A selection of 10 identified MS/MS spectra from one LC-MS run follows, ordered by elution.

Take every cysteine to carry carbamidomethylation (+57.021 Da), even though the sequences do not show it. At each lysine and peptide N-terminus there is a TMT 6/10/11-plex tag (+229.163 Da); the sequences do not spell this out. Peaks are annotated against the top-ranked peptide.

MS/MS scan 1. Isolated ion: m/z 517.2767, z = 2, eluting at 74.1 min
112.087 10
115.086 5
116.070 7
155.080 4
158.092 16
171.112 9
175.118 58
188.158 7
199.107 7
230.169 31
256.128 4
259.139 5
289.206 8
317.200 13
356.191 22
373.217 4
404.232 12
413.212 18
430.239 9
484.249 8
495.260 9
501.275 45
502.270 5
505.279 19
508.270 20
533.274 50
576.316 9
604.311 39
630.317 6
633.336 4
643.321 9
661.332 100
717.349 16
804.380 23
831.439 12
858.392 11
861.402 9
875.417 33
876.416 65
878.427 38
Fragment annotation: y1 +R at 175.118; y3 +PT at 373.217; y4 +G at 430.239; y5 +A at 501.275; y6 +E at 630.317; y7 +S at 717.349; b1 +S at 317.200; b2 +S at 404.232; b3 +E at 533.274; b4 +A at 604.311; b5 +G at 661.332; y1-NH3 at 158.092; y2-NH3 at 259.139; y3-NH3 at 356.191; y4-NH3 at 413.212; y5-NH3 at 484.249; b5-H2O at 643.321; a1 at 289.206; a3 at 505.279; a4 at 576.316; a5 at 633.336; prec-H2O²⁺ at 508.270; internal GP at 155.080; internal PT-CO at 171.112; internal PT at 199.107; internal GPT at 256.128; R-NH3 immonium at 112.087; whole tag at 230.169
Candidates:
  SSEAGPTR, 99%
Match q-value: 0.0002
Protein: Uncharacterized protein (CHLRE_14g612250v5, A0A2K3CXB9)
Protein positions: 106-113

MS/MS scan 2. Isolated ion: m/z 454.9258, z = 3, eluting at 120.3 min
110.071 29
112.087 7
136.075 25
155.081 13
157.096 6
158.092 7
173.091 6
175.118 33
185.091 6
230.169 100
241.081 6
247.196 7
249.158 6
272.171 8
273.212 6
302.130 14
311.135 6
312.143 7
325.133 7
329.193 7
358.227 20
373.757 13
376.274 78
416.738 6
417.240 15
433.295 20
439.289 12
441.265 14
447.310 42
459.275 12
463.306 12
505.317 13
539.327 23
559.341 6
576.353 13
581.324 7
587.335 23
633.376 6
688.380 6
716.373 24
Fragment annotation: y1 +K at 376.274; y2 +A at 447.310; y3 +E at 576.353; b1 +Q at 358.227; b2 +T at 459.275; b3 +Q at 587.335; b4 +E at 716.373; b2-H2O at 441.265; a3 at 559.341; a4 at 688.380; whole tag at 230.169
Candidates:
  QTQEAEAK, 99%
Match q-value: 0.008
Protein: Dynein axonemal heavy chain 7 (CHLRE_05g244250v5, A0A2K3DSC5)
Protein positions: 2911-2918

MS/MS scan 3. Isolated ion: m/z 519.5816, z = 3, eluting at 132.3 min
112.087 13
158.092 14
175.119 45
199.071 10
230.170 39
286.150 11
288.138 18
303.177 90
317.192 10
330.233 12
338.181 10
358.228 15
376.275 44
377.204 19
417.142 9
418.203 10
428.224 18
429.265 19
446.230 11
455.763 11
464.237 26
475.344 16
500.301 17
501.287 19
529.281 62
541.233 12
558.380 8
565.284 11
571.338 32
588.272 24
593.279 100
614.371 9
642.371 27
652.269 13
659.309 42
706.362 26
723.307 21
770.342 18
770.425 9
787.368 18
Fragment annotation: y1 +R at 175.119; y2 +Q at 303.177; y3 +D at 418.203; y5 +SM(ox) at 652.269; y6 +A at 723.307; b1 +M(ox) at 377.204; b2 +S at 464.237; b3 +E at 593.279; b4 +I at 706.362; y1-NH3 at 158.092; y2-NH3 at 286.150; y5-CH4SO at 588.272; y6-CH4SO at 659.309; y7-CH4SO at 787.368; b2-H2O at 446.230; b3-CH4SO at 529.281; b5-CH4SO at 770.425; a3 at 565.284; R-NH3 immonium at 112.087; whole tag at 230.170
Candidates:
  M(ox)SEIQASM(ox)DQR, 99%
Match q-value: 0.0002
Protein: Intraflagellar transport protein 74 (IFT74, Q6RCE1)
Protein positions: 250-260

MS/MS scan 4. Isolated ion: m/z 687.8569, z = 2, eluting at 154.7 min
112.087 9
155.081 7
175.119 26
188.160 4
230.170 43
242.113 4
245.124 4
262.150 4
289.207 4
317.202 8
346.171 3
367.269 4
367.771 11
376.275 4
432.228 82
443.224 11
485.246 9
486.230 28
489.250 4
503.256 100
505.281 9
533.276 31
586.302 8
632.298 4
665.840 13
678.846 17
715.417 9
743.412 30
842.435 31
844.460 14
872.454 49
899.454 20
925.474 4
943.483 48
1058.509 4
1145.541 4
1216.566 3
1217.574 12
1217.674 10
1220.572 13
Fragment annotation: y1 +R at 175.119; y2 +S at 262.150; y5 +PGS at 503.256; y6 +E at 632.298; y8 +PL at 842.435; y9 +T at 943.483; y10 +D at 1058.509; b1 +S at 317.202; b2 +D at 432.228; b3 +T at 533.276; b5 +PL at 743.412; b6 +E at 872.454; y2-NH3 at 245.124; y5-H2O at 485.246; y5-NH3 at 486.230; y9-H2O at 925.474; a1 at 289.207; a3 at 505.281; a5 at 715.417; a6 at 844.460; prec-H2O²⁺ at 678.846; internal PG at 155.081; internal PGS at 242.113; R-NH3 immonium at 112.087; whole tag at 230.170
Candidates:
  SDTPLEPGSSR, 99%
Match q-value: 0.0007
Protein: PGG domain-containing protein (CHLRE_04g227950v5, A0A2K3DUR2)
Protein positions: 56-66

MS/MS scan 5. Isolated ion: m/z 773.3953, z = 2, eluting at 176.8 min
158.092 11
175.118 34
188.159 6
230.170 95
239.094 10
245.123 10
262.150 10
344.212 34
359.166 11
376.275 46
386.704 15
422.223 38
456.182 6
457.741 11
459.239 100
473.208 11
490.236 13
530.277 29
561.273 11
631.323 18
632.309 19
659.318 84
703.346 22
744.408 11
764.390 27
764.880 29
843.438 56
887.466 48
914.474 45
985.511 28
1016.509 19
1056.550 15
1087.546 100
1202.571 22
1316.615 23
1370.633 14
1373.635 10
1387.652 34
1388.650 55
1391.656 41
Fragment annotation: y1 +R at 175.118; y2 +S at 262.150; y5 +GGN at 490.236; y6 +A at 561.273; y7 +A at 632.309; y8 +A at 703.346; y10 +LA at 887.466; y11 +E at 1016.509; y12 +A at 1087.546; y13 +D at 1202.571; b1 +N at 344.212; b2 +D at 459.239; b3 +A at 530.277; b4 +E at 659.318; b6 +LA at 843.438; b7 +A at 914.474; b8 +A at 985.511; b9 +A at 1056.550; y1-NH3 at 158.092; y2-NH3 at 245.123; y3-NH3 at 359.166; y5-NH3 at 473.208; a4 at 631.323; prec-H2O²⁺ at 764.390; prec-NH3²⁺ at 764.880; whole tag at 230.170
Candidates:
  NDAELAAAAGGNSR, 99%
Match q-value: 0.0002
Protein: Trichohyalin-plectin-homology domain-containing protein (CHLRE_14g629200v5, A8IUX7)
Protein positions: 105-118

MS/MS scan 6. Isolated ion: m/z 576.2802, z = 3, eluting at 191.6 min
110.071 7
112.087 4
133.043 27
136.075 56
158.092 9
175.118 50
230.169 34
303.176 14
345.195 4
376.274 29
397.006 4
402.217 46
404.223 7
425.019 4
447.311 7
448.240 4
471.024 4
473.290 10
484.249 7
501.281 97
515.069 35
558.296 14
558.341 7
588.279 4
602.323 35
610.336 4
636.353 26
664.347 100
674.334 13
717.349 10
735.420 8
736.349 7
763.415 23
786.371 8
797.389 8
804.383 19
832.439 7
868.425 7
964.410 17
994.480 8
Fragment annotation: y1 +R at 175.118; y4 +SAA at 404.223; y6 +TP at 602.323; y7 +D at 717.349; y8 +S at 804.383; y9 +C at 964.410; b2 +GD at 402.217; b3 +V at 501.281; b4 +Y at 664.347; b5 +V at 763.415; y1-NH3 at 158.092; y5-NH3 at 484.249; y8-H2O at 786.371; a3 at 473.290; a4 at 636.353; a5 at 735.420; R-NH3 immonium at 112.087; C(cam) immonium at 133.043; Y immonium at 136.075; whole tag at 230.169
Candidates:
  GDVYVCSDTPSAAR, 99%
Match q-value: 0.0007
Protein: histone deacetylase (CHLRE_11g467706v5, A0A2K3D7S0)
Protein positions: 236-249

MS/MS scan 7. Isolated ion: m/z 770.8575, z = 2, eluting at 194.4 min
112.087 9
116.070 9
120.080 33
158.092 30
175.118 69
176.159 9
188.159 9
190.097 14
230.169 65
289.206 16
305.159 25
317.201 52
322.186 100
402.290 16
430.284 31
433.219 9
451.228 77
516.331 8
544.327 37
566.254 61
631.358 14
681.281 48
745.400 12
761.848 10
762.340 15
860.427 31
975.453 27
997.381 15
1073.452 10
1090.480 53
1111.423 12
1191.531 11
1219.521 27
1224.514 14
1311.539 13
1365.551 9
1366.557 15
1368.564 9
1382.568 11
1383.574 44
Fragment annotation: y1 +R at 175.118; y2 +F at 322.186; y3 +E at 451.228; y4 +D at 566.254; y5 +D at 681.281; y8 +SND at 997.381; y9 +N at 1111.423; y10 +L at 1224.514; b1 +S at 317.201; b2 +L at 430.284; b3 +N at 544.327; b4 +S at 631.358; b5 +N at 745.400; b6 +D at 860.427; b7 +D at 975.453; b8 +D at 1090.480; b9 +E at 1219.521; y1-NH3 at 158.092; y2-NH3 at 305.159; y3-H2O at 433.219; b8-NH3 at 1073.452; a1 at 289.206; a2 at 402.290; a3 at 516.331; a9 at 1191.531; prec-H2O²⁺ at 761.848; prec-NH3²⁺ at 762.340; R-NH3 immonium at 112.087; F immonium at 120.080; whole tag at 230.169
Candidates:
  SLNSNDDDEFR, 99%
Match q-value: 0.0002

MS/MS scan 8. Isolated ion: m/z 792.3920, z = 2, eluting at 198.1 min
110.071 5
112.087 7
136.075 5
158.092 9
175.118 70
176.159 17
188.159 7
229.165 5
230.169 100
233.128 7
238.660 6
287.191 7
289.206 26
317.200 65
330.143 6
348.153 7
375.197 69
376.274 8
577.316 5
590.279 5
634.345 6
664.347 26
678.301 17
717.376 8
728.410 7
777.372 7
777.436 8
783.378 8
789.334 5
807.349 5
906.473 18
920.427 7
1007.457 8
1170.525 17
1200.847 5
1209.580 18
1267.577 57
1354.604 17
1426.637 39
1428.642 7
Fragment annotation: y1 +R at 175.118; y3 +AE at 375.197; y6 +TSD at 678.301; y7 +E at 807.349; y8 +I at 920.427; y9 +S at 1007.457; y10 +Y at 1170.525; y11 +P at 1267.577; b1 +S at 317.200; b3 +PY at 577.316; b4 +S at 664.347; b5 +I at 777.436; b6 +E at 906.473; b9 +TSD at 1209.580; y1-NH3 at 158.092; y7-H2O at 789.334; a1 at 289.206; prec-H2O²⁺ at 783.378; internal PYS-H2O at 330.143; internal PYS at 348.153; internal PYSIE at 590.279; R-NH3 immonium at 112.087; Y immonium at 136.075; whole tag at 230.169
Candidates:
  SPYSIETSDAER, 99%
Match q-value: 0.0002
Protein: COP9 signalosome complex subunit 6 (CHLRE_11g467647v5, Q2MJW1)
Protein positions: 172-183

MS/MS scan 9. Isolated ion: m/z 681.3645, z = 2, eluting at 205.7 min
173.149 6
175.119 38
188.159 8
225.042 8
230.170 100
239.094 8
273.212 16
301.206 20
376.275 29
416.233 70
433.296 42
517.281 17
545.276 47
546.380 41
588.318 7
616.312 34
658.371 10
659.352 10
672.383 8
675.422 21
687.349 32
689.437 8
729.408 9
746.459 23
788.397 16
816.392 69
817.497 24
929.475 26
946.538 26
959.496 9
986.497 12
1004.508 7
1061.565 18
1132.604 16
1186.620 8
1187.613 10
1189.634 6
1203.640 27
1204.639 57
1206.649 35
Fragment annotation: y1 +R at 175.119; b4 at 658.371; b5 +A at 729.408; b7 +TE at 959.496; b9 +LD at 1187.613; whole tag at 230.170
Candidates:
  SNNLATELDR, 90%
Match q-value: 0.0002
Protein: Uncharacterized protein (CHLRE_12g528250v5, A0A2K3D4L8)
Protein positions: 139-148
Another precursor seems to contribute: ADEAAELGK [z=2] - y1 at 376.275; b2 at 416.233; y2 at 433.296; b3 at 545.276; y3 at 546.380; b4 at 616.312; y4 at 675.422; b5 at 687.349; y5 at 746.459; b6 at 816.392; y6 at 817.497; b7 at 929.475; y7 at 946.538; b8 at 986.497; y8 at 1061.565

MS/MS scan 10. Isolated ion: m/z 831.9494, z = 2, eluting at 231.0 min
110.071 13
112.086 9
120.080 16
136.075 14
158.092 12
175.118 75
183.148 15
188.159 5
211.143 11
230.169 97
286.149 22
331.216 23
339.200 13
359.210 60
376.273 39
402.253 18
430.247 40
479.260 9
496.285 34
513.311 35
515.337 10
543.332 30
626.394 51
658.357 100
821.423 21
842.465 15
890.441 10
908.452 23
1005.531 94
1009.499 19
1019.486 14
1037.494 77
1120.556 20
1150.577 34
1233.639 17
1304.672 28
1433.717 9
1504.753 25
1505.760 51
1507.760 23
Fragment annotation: y1 +R at 175.118; y4 +PIQ at 513.311; y5 +L at 626.394; y7 +SE at 842.465; y8 +Y at 1005.531; y9 +D at 1120.556; y10 +L at 1233.639; y11 +A at 1304.672; b1 +E at 359.210; b2 +A at 430.247; b3 +L at 543.332; b4 +D at 658.357; b5 +Y at 821.423; b6 +S at 908.452; b7 +E at 1037.494; b8 +L at 1150.577; y1-NH3 at 158.092; y2-NH3 at 286.149; y4-NH3 at 496.285; b6-H2O at 890.441; b7-H2O at 1019.486; a1 at 331.216; a2 at 402.253; a3 at 515.337; a7 at 1009.499; internal LP-CO at 183.148; internal LP at 211.143; internal PIQ at 339.200; R-NH3 immonium at 112.086; Y immonium at 136.075; whole tag at 230.169
Candidates:
  EALDYSELPIQR, 99%
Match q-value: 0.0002
Protein: Uncharacterized protein (CHLRE_03g176600v5, A0A2K3DXH3)
Protein positions: 23-34

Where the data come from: The specimen is from Chlamydomonas reinhardtii. The study asks how the kinase CDKL5 (LF5) is activated by LF2 and how its loss changes cilia in Chlamydomonas. Purified flagella from wild type and lf5 mutant cells, along with CDKL5 mutant and rescued strains, were compared by TMT-labelled proteomics and phosphoproteomics. Each run holds a TMT mix of several strains. Cleavage enzyme: trypsin. Fragmentation type: HCD.